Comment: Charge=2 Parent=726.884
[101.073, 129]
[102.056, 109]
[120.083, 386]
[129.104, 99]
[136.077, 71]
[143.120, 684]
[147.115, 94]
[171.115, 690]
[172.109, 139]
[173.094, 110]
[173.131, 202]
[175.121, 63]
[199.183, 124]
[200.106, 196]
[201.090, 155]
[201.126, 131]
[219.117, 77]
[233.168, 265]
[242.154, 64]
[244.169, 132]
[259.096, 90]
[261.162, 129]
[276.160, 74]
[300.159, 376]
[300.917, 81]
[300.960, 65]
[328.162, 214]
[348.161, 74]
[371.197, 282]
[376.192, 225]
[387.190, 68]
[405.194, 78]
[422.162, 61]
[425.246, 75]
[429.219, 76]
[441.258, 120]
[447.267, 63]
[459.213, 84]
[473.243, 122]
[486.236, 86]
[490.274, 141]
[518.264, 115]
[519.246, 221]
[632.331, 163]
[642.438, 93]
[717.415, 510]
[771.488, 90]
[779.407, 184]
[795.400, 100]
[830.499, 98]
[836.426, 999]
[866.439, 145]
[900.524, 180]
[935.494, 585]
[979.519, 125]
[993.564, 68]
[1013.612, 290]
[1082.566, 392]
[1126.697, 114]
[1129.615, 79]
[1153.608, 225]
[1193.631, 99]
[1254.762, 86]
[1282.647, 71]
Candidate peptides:
  GLEAFVGFLNEEK	0.99
Mods: none
Molecular formula: C67H101N15O21
Calculated monoisotopic mass: 1451.7296 Da
Share of listed intensity explained: 59%
Bond coverage: 10 of 12
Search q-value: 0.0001
Fragment ions: 102.06: E immonium, 120.08: F immonium, 129.10: y1-H2O+, 143.12: a2+, 147.12: y1+, 171.12: b2+, 173.09: internal EA-CO, 201.09: internal EA, 219.12: internal AF, 233.17: internal FL-CO, 259.10: internal EE, 261.16: internal FL, 276.16: y2+, 300.16: b3+, 348.16: internal EAF, 371.20: b4+, 387.19: y3-H2O+, 490.27: a5+, 518.26: b5+, 519.25: y4+, 632.33: y5+, 779.41: y6+, 836.43: y7+, 935.49: y8+, 1082.57: y9+, 1153.61: y10+, 1282.65: y11+

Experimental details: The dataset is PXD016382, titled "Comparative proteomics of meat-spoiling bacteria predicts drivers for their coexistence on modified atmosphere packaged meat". Proteins were cut into peptides with trypsin. The instrument was Q Exactive HF-X, and the fragmentation method was HCD.